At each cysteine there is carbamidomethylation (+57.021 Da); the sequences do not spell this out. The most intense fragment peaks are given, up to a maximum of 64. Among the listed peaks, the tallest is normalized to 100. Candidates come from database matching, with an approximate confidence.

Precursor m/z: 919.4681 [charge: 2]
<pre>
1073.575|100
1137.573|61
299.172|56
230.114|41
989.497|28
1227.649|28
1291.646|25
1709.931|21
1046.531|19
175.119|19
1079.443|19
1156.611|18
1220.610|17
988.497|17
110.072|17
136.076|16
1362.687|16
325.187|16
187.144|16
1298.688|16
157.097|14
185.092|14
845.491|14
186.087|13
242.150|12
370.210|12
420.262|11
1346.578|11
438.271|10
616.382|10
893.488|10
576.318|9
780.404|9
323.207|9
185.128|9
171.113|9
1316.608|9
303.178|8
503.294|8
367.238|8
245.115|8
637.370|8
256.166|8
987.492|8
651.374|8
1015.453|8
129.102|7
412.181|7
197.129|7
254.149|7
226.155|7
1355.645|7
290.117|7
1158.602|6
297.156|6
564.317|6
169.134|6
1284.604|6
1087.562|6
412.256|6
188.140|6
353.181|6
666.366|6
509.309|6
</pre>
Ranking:
* LGQLAAM(+15.99)PM(+15.99)LNYTVQR (firm, 99%)
Modified residues: oxidation on M7 and oxidation on M9
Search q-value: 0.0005
Order not shown by the fragments: L1-G2, P8-M9, N11-Y12, T13-V14
Peak labels: [(1073.575, "y9-64"), (1137.573, "y9"), (299.172, "b3"), (1291.646, "y11-64"), (175.119, "y1"), (1220.610, "y10-64"), (136.076, "immonium Y"), (1362.687, "y12-64"), (370.210, "internal-GQLA"), (893.488, "y7"), (780.404, "y6"), (171.113, "b2"), (303.178, "y2"), (503.294, "y4"), (637.370, "b7-64"), (256.166, "internal-LAA"), (1355.645, "y11"), (290.117, "internal-AAM(+15.99)"), (1284.604, "y10"), (412.256, "b4")]

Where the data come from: Organisms in this study: Spodoptera frugiperda and Trichoplusia ni. Recorded for this sample: strain: Sf21; material: cells; extract: tryptic peptides, high pH reversed-phase prefractionated; method: MaxQuant Andromeda peak list, HCD FTMS. The protease used was trypsin. Processing: isotope clusters collapsed and converted to charge 1; other peaks left as measured.